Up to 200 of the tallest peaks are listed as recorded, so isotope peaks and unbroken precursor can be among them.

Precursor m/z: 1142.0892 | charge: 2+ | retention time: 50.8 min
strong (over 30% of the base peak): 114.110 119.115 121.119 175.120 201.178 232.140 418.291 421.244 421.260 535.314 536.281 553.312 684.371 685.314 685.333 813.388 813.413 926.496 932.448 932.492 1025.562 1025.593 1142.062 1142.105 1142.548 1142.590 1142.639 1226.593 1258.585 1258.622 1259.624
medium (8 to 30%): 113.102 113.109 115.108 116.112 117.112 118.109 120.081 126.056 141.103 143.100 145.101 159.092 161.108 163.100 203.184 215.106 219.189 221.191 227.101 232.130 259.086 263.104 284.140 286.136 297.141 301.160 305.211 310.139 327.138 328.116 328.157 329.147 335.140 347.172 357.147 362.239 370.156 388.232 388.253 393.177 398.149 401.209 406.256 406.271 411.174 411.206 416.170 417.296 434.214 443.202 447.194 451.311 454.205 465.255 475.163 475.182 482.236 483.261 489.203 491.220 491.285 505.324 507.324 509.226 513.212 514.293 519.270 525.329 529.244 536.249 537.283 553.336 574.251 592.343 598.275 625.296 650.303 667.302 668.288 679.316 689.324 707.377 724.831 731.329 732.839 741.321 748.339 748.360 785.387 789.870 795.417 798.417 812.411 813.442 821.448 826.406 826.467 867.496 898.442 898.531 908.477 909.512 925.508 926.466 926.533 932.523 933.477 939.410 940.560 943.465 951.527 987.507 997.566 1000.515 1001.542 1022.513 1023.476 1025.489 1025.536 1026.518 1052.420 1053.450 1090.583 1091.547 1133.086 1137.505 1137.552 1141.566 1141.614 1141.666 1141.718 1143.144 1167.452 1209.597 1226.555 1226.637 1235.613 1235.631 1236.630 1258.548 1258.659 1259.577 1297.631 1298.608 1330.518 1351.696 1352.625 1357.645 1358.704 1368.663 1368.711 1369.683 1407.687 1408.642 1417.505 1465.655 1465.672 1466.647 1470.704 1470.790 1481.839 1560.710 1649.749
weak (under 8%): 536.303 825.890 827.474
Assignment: (itraq8)-TFMELVPNDALPDDFVR [0.99]
Modifications: an iTRAQ 8-plex tag on the N-terminus
Formula: C96[13C]7H159N24[15N]O31S
Mass error: +3.4 ppm
Share of listed intensity explained: 25%
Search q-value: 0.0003
Precursor neutral mass: 2282.164 Da
What each peak is:
- reporter, 113.102
- reporter, 113.109
- reporter, 114.110
- reporter, 115.108
- reporter, 116.112
- reporter, 117.112
- reporter, 118.109
- reporter, 119.115
- reporter, 121.119
- y1, 175.120
- intact tag, 305.211
- PDD internal, 328.116
- b1, 406.256
- y3, 421.260
- PDDF internal, 475.182
- a2, 525.329
- b2-H2O, 535.314
- y4, 536.281
- b2, 553.336
- PDDFV internal, 574.251
- b3, 684.371
- y6-NH3, 731.329
- y6, 748.360
- b4-H2O, 795.417
- b4, 813.413
- b5-H2O, 908.477
- b5, 926.496
- y8, 932.492
- a6, 997.566
- b6, 1025.562
- prec-H2O²⁺, 1133.086
- y11, 1258.622
- y11 M+1, 1259.624
- b9, 1351.696
- y13, 1470.790

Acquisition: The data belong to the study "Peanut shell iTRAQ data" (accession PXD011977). Organism of origin: Arachis hypogaea. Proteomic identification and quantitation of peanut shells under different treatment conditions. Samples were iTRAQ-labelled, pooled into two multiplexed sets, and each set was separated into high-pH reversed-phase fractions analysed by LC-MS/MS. Sample conditions: run type: fraction series; material: shell; extract: high-pH reversed-phase peptide fraction; itraq channels: mixed treatment conditions. Cleavage enzyme: trypsin. Data acquired on TripleTOF 5600.